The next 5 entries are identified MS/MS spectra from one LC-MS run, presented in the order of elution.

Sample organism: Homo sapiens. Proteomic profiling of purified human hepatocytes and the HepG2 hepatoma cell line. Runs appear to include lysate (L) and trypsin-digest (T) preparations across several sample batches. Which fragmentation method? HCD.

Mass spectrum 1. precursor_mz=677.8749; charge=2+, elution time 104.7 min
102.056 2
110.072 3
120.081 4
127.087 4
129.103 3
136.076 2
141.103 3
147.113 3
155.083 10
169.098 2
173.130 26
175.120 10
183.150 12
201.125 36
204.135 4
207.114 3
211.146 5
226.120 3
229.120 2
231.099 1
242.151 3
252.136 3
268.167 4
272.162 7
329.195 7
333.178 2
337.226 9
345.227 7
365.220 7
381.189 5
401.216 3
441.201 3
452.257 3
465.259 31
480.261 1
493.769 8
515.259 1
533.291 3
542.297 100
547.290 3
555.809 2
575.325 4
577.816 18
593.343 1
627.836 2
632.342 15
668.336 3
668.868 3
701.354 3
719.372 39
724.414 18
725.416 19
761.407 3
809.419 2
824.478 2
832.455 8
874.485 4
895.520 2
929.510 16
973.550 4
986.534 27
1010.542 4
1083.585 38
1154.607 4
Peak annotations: imm. E 102.06, PG-CO internal 127.09, AP-CO internal 141.10, PG internal 155.08, AP internal 169.10, a2 173.13, y1 175.12, PI-CO internal 183.15, b2 201.13, PI internal 211.15, APG internal 226.12, TE internal 231.10, PGP internal 252.14, GPI internal 268.17, b3 272.16, y3 345.23, PGPI internal 365.22, PGPIS internal 452.26, y9(2+) 465.26, y10(2+) 493.77, y11-H2O(2+) 533.29, y11(2+) 542.30, y12(2+) 577.82, y6 632.34, p-H2O(2+) 668.87, y7 719.37, y8 832.46, y9 929.51, y10 986.53, y11 1083.59
Proposed peptide: SLAPGPISGTEGLR (99%)
Modified residues: none
Theoretical neutral mass: 1353.7252 Da
Backbone bonds with an ion: 9 of 13
Protein match: Peroxisomal 2,4-dienoyl-CoA reductase [(3E)-enoyl-CoA-producing] (DECR2, Q9NUI1)
Location: 205-218

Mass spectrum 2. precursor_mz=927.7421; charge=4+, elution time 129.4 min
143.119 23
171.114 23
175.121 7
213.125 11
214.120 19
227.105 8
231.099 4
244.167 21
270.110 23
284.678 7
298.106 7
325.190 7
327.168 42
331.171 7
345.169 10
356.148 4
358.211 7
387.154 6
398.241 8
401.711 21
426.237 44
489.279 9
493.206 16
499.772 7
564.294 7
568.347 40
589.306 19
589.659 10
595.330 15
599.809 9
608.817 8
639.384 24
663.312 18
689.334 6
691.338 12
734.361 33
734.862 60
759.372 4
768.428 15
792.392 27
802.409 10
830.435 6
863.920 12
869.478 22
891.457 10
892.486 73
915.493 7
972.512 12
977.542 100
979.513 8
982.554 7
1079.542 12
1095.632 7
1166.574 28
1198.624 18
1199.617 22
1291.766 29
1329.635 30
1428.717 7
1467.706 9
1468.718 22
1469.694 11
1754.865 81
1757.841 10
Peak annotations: VA-CO internal 143.12, VA internal 171.11, PE internal 227.11, TE internal 231.10, y2 244.17, y5(2+) 284.68, PLN internal 325.19, PEE internal 356.15, y3 358.21, y8-H2O(2+) 426.24, PEEH internal 493.21, y5 568.35, y16(3+) 595.33, y6 639.38, y7 768.43, y8 869.48, y16(2+) 892.49, y18(2+) 977.54, y9 982.55, b8 1079.54, y10 1095.63, y12 1291.77, b11-H2O 1467.71, b13 1754.87
Proposed peptide: EKIWHHTFYNELRVAPEEHPVLLTEAPLNPK (90%)
Modified residues: none
Theoretical neutral mass: 3706.9260 Da
Backbone bonds with an ion: 12 of 30

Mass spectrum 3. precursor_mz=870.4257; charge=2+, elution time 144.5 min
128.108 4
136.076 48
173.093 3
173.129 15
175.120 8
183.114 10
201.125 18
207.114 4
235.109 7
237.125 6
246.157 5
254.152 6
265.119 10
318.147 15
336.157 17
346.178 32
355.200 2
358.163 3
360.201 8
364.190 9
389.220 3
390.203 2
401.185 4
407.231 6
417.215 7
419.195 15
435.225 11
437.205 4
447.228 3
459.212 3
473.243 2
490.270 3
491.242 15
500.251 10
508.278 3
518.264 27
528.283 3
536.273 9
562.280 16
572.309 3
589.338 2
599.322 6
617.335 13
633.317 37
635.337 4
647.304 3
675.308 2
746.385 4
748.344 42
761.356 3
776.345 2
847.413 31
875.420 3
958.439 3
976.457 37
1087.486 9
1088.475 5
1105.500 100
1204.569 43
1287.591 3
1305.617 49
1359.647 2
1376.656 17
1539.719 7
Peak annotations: imm. Y 136.08, AT internal 173.09, a2 173.13, y1 175.12, b2-H2O 183.11, b2 201.13, YA-CO internal 207.11, YA internal 235.11, TY-CO internal 237.13, y2 246.16, TY internal 265.12, TYA-H2O internal 318.15, TYA internal 336.16, b3-H2O 346.18, VEE internal 358.16, y3 360.20, b3 364.19, a4 407.23, b4-H2O 417.22, b4 435.23, TYAT internal 437.21, TVEE internal 459.21, y4 491.24, a5 508.28, b5-H2O 518.26, b5 536.27, y5 562.28, b6-H2O 617.34, y6 633.32, b6 635.34, y7 748.34, y14-H2O(2+) 761.36, y8 847.41, b8-H2O 875.42, y9-H2O 958.44, y9 976.46, y10-H2O 1087.49, y10-NH3 1088.48, y10 1105.50, y11 1204.57, y12 1305.62, y13 1376.66, y14 1539.72
Proposed peptide: VTYATVEEVDAAMNAR (99%)
Modified residues: none
Theoretical neutral mass: 1738.8196 Da
Backbone bonds with an ion: 14 of 15

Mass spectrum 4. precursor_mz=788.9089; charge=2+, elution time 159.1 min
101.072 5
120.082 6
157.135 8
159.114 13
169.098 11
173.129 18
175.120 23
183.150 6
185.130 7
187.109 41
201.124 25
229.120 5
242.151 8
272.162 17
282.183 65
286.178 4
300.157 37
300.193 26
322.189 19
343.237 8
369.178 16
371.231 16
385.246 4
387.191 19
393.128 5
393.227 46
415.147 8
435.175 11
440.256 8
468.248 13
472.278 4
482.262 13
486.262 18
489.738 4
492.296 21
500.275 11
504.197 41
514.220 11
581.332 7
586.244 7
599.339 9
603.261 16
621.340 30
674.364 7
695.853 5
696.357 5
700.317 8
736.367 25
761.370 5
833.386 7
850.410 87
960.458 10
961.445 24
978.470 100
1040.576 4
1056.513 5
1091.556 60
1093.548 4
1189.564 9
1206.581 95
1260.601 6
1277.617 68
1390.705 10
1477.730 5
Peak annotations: imm. Q 101.07, imm. F 120.08, LA-CO internal 157.14, a2 159.11, b2-H2O 169.10, SL-CO internal 173.13, y1 175.12, LA internal 185.13, b2 187.11, SL internal 201.12, DL internal 229.12, LQ internal 242.15, SLA internal 272.16, b3-H2O 282.18, LAD internal 300.16, b3 300.19, y2 322.19, a4 343.24, b4 371.23, SLAD internal 387.19, y3 393.23, b5-H2O 468.25, b5 486.26, y8(2+) 489.74, y4 492.30, b6-H2O 581.33, b6 599.34, y5 621.34, y12(2+) 695.85, y12(2+) iso1 696.36, y6 736.37, y7-NH3 833.39, y7 850.41, y8-H2O 960.46, y8-NH3 961.45, y8 978.47, y9 1091.56, y10-NH3 1189.56, y10 1206.58, y11-NH3 1260.60, y11 1277.62, y12 1390.71, y13 1477.73
Proposed peptide: VSLADLQNDEVAFR (99%)
Modified residues: none
Theoretical neutral mass: 1575.7893 Da
Backbone bonds with an ion: 13 of 13
Protein match: Small ribosomal subunit protein eS1 (RPS3A, P61247)
Location: 69-82

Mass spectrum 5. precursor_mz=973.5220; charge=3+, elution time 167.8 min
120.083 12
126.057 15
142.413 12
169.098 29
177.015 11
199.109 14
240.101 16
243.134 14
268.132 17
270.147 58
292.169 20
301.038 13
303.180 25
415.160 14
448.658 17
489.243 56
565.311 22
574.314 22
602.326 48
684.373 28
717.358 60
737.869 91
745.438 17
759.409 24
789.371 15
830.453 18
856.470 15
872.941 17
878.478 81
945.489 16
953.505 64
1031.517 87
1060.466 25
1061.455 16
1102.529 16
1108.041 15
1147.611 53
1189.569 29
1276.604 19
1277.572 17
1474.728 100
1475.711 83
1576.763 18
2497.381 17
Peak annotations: PA internal 169.10, PT internal 199.11, TPA internal 270.15, PPP internal 292.17, y2 303.18, y4 489.24, y5 602.33, y6 717.36, y14(2+) 737.87, y7 830.45, y9 1031.52, y10 1102.53, y22-H2O(2+) 1108.04, y11 1189.57, y12 1276.60, y14 1474.73
Proposed peptide: ALLPPPPPPPPTPATPTSSASNLDLGEQR (90%)
Modified residues: none
Theoretical neutral mass: 2917.5185 Da
Backbone bonds with an ion: 10 of 28
Protein match: Centromere protein V (CENPV, Q7Z7K6)
Location: 87-115